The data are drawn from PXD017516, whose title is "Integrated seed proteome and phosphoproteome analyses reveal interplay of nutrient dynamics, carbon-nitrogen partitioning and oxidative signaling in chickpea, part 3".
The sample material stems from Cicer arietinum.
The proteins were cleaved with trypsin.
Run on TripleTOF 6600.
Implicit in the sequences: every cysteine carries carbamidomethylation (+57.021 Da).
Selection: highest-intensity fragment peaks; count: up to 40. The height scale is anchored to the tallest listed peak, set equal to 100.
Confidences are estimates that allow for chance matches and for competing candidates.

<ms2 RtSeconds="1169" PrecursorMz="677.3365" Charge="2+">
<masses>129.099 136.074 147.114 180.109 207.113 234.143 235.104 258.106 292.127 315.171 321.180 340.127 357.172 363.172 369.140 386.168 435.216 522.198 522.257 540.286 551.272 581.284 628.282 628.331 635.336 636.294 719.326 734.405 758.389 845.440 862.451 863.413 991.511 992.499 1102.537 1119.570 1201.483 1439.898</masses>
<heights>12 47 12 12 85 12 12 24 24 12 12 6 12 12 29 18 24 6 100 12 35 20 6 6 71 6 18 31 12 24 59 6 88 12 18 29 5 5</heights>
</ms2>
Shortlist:
1. AYQEQVLSNSSK | near certain, 99%
Molecular formula: C57H92N16O22
Mass error: +0.9 ppm
Cleavages seen: 10 of 11
Taxon: Cicer arietinum
Fragment ions: [(522.257, "y5"), (991.511, "y9"), (207.113, "a2"), (635.336, "y6"), (862.451, "y8"), (136.074, "imm. Y"), (551.272, "y10-H2O^2"), (734.405, "y7"), (1119.570, "y10"), (292.127, "int YQ"), (435.216, "y4"), (845.440, "y8-NH3"), (719.326, "b6"), (386.168, "int QEQ"), (1102.537, "b10-H2O"), (147.114, "y1"), (234.143, "y2"), (235.104, "b2"), (321.180, "y3"), (363.172, "b3")]